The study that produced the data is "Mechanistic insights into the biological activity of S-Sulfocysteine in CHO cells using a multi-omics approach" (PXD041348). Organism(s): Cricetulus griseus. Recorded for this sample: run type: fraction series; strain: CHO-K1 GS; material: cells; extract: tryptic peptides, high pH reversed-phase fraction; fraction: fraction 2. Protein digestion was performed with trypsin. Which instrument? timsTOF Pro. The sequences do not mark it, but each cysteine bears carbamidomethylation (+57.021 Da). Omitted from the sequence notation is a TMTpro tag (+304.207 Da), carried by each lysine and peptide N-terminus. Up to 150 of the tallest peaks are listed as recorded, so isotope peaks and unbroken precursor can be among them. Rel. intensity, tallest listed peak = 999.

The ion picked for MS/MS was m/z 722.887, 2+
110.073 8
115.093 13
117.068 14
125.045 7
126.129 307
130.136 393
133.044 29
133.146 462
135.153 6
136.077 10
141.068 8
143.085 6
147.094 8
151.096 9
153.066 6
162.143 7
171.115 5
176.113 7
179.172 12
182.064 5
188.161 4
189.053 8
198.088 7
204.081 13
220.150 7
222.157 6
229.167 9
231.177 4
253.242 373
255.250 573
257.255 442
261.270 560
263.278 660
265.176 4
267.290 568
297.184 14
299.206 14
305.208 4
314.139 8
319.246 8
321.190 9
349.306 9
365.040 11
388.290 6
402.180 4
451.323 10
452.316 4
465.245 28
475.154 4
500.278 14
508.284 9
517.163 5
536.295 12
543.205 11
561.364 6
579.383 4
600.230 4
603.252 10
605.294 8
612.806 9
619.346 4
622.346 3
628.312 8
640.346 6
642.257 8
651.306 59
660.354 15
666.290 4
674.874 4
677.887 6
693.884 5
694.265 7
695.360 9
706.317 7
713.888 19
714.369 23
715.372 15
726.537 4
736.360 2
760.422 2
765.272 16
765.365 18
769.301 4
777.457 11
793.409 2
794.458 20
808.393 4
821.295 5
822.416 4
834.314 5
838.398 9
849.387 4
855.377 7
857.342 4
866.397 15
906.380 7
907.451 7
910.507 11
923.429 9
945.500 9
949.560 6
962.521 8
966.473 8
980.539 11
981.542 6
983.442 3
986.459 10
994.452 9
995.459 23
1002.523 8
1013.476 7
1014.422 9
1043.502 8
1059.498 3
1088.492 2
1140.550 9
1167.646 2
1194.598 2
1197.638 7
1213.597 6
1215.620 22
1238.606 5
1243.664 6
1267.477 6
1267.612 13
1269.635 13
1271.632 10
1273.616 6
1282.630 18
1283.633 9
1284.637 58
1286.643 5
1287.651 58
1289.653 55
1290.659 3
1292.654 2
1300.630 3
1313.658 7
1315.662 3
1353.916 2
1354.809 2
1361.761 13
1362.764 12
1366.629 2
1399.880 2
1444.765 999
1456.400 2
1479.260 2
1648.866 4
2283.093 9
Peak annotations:
451.323,y1+ +K
579.383,y3+ +GA
794.458,y5+ +NT
980.539,y7+ +AD
465.245,b1+ +C
651.306,b3+ +AD
765.365,b4+ +N
866.397,b5+ +T
923.429,b6+ +G
994.452,b7+ +A
561.364,y3-H2O+
777.457,y5-NH3+
962.521,y7-H2O+
849.387,b5-NH3+
906.380,b6-NH3+
508.284,a2+
713.888,prec-H2O++
714.369,prec-NH3++
1444.765,prec+
133.044,Imm-C(cam)
126.129,reporter ion
130.136,reporter ion
133.146,reporter ion
135.153,reporter ion
981.542,y7+ isotope
First choice: CADNTGAK
ID confidence: likely, 65%
Could also be: none of these (long shot, 35%)